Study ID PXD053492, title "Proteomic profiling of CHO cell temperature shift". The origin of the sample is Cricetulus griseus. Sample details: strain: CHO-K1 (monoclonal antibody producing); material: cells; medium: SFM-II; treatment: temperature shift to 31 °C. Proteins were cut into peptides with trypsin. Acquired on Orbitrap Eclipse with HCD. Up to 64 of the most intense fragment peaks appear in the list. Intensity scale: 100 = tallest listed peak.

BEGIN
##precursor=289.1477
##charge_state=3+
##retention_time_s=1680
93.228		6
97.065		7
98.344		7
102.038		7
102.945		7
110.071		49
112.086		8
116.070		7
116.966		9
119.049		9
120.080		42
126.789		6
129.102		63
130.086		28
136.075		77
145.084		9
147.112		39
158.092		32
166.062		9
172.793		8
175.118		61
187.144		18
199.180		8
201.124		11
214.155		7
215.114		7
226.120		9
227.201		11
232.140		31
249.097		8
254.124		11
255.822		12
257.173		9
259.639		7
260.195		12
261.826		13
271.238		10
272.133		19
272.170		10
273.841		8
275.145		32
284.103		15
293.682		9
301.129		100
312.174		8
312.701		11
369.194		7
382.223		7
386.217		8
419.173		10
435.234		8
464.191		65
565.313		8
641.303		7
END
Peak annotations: imm(H) (110.07) | imm(R-NH3) (112.09) | imm(Y) (136.08) | y3²⁺ (145.08) | y1-NH3 (158.09) | y1 (175.12) | y2-NH3 (215.11) | y2 (232.14) | y3-NH3 (272.13) | b2 (301.13) | b3 (464.19) | y5 (565.31)
Match: YHYLGGR, 98%
Formula: C40H56N12O10 | Share of listed intensity explained: 46% | Cleavages seen: 5 of 6 | Order taken from the database: Y1-H2